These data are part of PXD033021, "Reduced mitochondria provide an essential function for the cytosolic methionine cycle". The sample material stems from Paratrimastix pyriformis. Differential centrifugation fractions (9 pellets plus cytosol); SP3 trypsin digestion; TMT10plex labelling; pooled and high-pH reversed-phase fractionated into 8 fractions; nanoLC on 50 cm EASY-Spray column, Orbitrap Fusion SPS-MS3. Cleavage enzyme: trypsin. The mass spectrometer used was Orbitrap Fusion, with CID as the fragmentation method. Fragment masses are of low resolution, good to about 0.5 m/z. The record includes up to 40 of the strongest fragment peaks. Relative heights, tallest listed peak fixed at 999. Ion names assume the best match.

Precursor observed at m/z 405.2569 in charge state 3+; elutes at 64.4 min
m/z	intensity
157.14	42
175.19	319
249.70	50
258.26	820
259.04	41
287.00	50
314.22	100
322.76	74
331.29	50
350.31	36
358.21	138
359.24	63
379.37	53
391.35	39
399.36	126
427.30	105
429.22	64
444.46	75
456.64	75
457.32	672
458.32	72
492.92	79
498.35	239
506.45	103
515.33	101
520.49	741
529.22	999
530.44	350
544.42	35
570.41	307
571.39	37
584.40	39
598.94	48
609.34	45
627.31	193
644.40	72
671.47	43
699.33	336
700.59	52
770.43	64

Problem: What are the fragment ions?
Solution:
y1 +R	175.19
y2 +R	331.29
y3 +L	444.46
y4 +A	515.33
y4 2+	258.26
y5 +E	644.40
y5 2+	322.76
y6 2+ +I	379.37
b2 +[TMT6plex]-GA	358.21
b3 +V	457.32
b4 +I	570.41
b5 +E	699.33
b5 2+	350.31
b6 +A	770.43
b8 2+ +LR	520.49
y1-H2O	157.14
y3-NH3	427.30
y4-NH3	498.35
y5-NH3	627.31
parent-H2O 3+	399.36
b3 isotope	458.32
b4 isotope	571.39

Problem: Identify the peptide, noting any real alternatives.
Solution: [TMT6plex]-GAVIEALRR
Reliability: confident
Could also be: nothing close

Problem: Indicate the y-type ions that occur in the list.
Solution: y1, y2, y3, y4, y5 and y6.

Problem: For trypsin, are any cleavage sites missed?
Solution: The count is 1, after R8.

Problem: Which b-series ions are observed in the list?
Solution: b2, b3, b4, b5, b6 and b8.